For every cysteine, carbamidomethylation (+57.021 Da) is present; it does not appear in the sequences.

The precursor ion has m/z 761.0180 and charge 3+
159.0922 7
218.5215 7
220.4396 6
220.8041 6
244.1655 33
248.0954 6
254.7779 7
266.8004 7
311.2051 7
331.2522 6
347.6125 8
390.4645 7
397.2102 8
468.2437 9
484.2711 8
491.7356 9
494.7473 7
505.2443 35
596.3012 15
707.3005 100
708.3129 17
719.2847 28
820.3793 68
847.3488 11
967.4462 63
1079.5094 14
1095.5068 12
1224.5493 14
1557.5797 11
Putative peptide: LDCCGIAGPLEQFISDTCPK
P(correct): 90%
Mods: only the fixed ones
Elemental formula: C96H153N25O33S3
Calculated monoisotopic mass: 2280.0225 Da
Precursor error: +4.2 ppm
Intensity explained: 71%
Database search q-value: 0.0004
From protein: CD9 antigen (Cd9, P40240)
Organism: Mus musculus
Specificity: one end was not made by the enzyme
Annotated peaks:
y2 244.1655
internal GPLE 397.2102
internal PLEQ 468.2437
y4 505.2443
y6 707.3005
b6 719.2847
y7 820.3793
b8 847.3488
y8 967.4462
y9 1095.5068
y10 1224.5493

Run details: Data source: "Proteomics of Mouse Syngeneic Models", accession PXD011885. Taxonomy: Mus musculus. Lysis in 100 mM sodium carbonate; 20,000 g pellet as membrane fraction solubilised in RIPA; FASP digestion with trypsin/LysC; nano-LC C18 EASY-Spray column on Q Exactive, label-free (LFQ). Sample conditions: strain: 4T1; tumor type: breast cancer; extract: membrane-enriched fraction. Enzyme: trypsin. Recorded with HCD fragmentation (instrument: Q Exactive).